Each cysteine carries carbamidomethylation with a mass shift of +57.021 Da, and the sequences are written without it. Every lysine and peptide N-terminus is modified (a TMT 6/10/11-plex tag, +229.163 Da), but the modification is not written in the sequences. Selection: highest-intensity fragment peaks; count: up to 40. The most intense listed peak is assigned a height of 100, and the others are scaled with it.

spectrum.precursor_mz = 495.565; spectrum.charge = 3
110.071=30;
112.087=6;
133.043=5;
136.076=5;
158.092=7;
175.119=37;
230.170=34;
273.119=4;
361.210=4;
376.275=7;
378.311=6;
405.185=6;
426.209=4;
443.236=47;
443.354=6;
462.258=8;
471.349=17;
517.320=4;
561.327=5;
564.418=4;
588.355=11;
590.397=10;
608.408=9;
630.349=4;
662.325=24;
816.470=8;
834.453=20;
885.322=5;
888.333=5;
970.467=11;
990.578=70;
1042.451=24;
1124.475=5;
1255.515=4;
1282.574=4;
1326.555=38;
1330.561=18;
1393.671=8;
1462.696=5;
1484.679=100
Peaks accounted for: parent at 1484.679; y5 at 443.236; y1 at 175.119; cleaved tag at 230.170; b7 at 1042.451; b2 at 462.258; y1-NH3 at 158.092; immonium R-NH3 at 112.087; b3 at 561.327; immonium C(cam) at 133.043; y11 at 1124.475; b1 at 361.210; y5-NH3 at 426.209
Match: MTVCSPDGPGGR plus a sodium ion in place of a proton (+21.982 Da), site not determined
Reliability: 0.40
Runners-up: none of these, 0.60
Precursor neutral mass: 1483.673 Da

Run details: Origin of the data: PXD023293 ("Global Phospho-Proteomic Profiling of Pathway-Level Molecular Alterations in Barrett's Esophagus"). This one is from Homo sapiens. Enzymatic digestion was performed using trypsin. Spectra from Q Exactive HF-X. The peak lists were processed by MaxQuant, which moves fragments of known charge to their 1+ m/z.